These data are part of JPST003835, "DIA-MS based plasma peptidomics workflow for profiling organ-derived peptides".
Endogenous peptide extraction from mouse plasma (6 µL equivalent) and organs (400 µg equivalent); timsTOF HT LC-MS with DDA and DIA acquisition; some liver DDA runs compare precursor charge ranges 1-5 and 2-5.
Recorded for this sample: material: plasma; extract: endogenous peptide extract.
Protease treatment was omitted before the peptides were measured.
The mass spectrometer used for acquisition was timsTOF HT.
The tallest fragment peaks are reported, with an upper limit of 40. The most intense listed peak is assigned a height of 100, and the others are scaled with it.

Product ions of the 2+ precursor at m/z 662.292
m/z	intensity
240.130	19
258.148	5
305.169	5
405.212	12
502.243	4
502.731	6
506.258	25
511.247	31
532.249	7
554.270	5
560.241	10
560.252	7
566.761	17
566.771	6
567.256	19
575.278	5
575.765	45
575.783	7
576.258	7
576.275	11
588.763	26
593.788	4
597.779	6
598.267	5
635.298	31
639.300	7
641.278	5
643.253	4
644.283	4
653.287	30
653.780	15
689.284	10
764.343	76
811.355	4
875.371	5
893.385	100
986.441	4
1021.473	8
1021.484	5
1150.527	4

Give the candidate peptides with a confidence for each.
[+42.0106]-MEKEEETTRE
Chance of being right: 99%
Alternatives: none close

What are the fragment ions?
int EK (258.148), y3 (405.212), y8-H2O++ (502.243), y8-NH3++ (502.731), y4 (506.258), y8++ (511.247), a4 (532.249), b4 (560.241), y9-H2O++ (566.761), y9-NH3++ (567.256), y9++ (575.765), b9++ (588.763), y5 (635.298), prec-H2O++ (653.287), prec-NH3++ (653.780), b5 (689.284), y6 (764.343), y7-H2O (875.371), y7 (893.385), y8 (1021.484), y9 (1150.527)

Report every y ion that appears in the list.
y3, y4, y5, y6, y7, y8 and y9.

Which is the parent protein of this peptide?
AHNAK nucleoprotein (Ahnak, E9Q616), residues 1 to 10.